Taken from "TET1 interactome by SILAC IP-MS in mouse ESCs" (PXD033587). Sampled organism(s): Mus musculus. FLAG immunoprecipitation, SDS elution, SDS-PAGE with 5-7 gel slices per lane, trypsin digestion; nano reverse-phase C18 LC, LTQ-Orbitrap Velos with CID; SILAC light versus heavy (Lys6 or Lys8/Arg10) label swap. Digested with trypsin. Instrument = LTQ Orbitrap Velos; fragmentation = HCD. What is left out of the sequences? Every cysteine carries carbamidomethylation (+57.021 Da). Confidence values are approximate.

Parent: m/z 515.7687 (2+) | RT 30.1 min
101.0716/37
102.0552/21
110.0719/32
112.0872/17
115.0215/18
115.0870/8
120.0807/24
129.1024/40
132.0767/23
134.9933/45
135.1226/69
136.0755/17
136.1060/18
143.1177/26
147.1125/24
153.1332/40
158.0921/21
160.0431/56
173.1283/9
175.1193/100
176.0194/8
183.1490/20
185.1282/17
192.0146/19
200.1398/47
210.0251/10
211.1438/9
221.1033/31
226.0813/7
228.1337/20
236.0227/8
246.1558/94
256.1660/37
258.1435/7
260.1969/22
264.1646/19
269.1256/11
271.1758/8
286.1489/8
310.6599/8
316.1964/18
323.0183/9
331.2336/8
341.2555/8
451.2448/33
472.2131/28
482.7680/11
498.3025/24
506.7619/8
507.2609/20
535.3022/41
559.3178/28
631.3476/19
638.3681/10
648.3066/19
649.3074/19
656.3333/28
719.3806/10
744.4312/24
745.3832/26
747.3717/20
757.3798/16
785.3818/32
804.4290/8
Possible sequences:
  ERADALEAR, probability 99%
Elemental formula: C41H71N15O16 | Calculated monoisotopic mass: 1029.5203 Da | Cleavages seen: 6 of 8 | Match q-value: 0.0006 | From protein: Bromodomain adjacent to zinc finger domain protein 1A (Baz1a, O88379) | Position in protein: 330-338 | Organism: Mus musculus | Precursor neutral mass: 1029.523 Da
Peak identities: 102.0552 = a1+; 112.0872 = immonium R-NH3; 158.0921 = y1-NH3+; 175.1193 = y1+; 246.1558 = y2+; 269.1256 = b2-NH3+; 286.1489 = b2+; 451.2448 = y8++; 472.2131 = b4+; 506.7619 = p-H2O++; 559.3178 = y5+; 656.3333 = b6+; 745.3832 = y7+; 757.3798 = a7+; 785.3818 = b7+